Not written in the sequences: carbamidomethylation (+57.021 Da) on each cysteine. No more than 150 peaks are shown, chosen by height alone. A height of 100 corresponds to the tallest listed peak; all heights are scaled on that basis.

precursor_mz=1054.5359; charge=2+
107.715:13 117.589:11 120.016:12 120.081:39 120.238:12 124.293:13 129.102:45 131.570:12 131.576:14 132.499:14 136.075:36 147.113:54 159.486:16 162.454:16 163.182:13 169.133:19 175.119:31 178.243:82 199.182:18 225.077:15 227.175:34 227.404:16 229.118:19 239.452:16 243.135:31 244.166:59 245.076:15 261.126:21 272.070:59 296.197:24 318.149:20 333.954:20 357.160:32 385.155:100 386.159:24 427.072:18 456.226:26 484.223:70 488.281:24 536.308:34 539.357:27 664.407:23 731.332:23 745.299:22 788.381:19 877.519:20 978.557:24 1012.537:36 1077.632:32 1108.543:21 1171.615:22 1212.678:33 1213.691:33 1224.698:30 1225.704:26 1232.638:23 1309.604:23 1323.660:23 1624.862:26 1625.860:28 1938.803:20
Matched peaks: 120.08 -> imm F, 129.10 -> y1-H2O, 147.11 -> y1, 272.07 -> b2, 357.16 -> a3, 385.16 -> b3, 386.16 -> b3 M+1, 456.23 -> a4, 484.22 -> b4, 536.31 -> y4, 664.41 -> y5, 877.52 -> y7, 978.56 -> y8, 1077.63 -> y9, 1224.70 -> y10, 1225.70 -> y10 M+1, 1624.86 -> y14, 1625.86 -> y14 M+1
Call: CQ(-nh3)LVGDDLFVTNVKFLEK
How sure: 75%
Could also be: none of these (prob. 25%)
Precursor neutral mass: 2107.057 Da

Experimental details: Sample species: Prevotella intermedia ATCC 25611 = DSM 20706. Experimental condition: strain: ATCC 25611; medium: brain-heart infusion and tryptic soy broth with hemin, vitamin K and cysteine; time: 24 h growth. Protein cleavage by trypsin. Spectrometer: Orbitrap Fusion Lumos.